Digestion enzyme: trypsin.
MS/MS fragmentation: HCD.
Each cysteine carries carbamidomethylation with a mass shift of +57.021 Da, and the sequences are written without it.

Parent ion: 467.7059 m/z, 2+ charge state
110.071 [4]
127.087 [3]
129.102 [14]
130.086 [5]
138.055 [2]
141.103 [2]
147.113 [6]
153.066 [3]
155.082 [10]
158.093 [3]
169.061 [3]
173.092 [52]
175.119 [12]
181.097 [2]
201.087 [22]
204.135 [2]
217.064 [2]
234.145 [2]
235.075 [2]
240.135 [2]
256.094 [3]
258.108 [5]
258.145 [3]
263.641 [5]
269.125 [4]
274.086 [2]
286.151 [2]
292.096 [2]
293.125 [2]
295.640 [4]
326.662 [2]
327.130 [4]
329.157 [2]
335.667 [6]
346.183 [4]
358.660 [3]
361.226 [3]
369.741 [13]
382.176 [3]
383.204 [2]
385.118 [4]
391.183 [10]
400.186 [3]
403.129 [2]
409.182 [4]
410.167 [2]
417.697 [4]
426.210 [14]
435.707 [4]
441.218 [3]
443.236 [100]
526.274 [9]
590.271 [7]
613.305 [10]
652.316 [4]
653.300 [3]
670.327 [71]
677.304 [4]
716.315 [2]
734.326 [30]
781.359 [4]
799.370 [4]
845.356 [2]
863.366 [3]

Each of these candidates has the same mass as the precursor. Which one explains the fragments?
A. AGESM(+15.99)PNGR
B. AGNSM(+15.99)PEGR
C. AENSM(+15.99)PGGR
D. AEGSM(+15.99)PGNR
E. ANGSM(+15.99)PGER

It is D, AEGSM(+15.99)PGNR. How many b and y ions match? 8 for A, 2 for B, 4 for C, 10 for D and 2 for E.

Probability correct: 99%
Annotated peaks:
| m/z | ion |
|---|---|
| 175.119 | y1+ |
| 346.183 | y3+ |
| 443.236 | y4+ |
| 590.271 | y5+ |
| 295.640 | y5++ |
| 677.304 | y6+ |
| 734.326 | y7+ |
| 863.366 | y8+ |
| 201.087 | b2+ |
| 258.108 | b3+ |
| 158.093 | y1-NH3+ |
| 329.157 | y3-NH3+ |
| 426.210 | y4-NH3+ |
| 526.274 | y5-CH4SO+ |
| 263.641 | y5-CH4SO++ |
| 613.305 | y6-CH4SO+ |
| 670.327 | y7-CH4SO+ |
| 716.315 | y7-H2O+ |
| 358.660 | y7-H2O++ |
| 799.370 | y8-CH4SO+ |
| 845.356 | y8-H2O+ |
| 327.130 | b4-H2O+ |
| 173.092 | a2+ |
| 435.707 | p-CH4SO++ |
| 127.087 | int(PG-CO) |
| 155.082 | int(PG) |
| 217.064 | int(SM(+15.99)-H2O) |
| 235.075 | int(SM(+15.99)) |
| 269.125 | int(PGN) |
| 274.086 | int(GSM(+15.99)-H2O) |
| 292.096 | int(GSM(+15.99)) |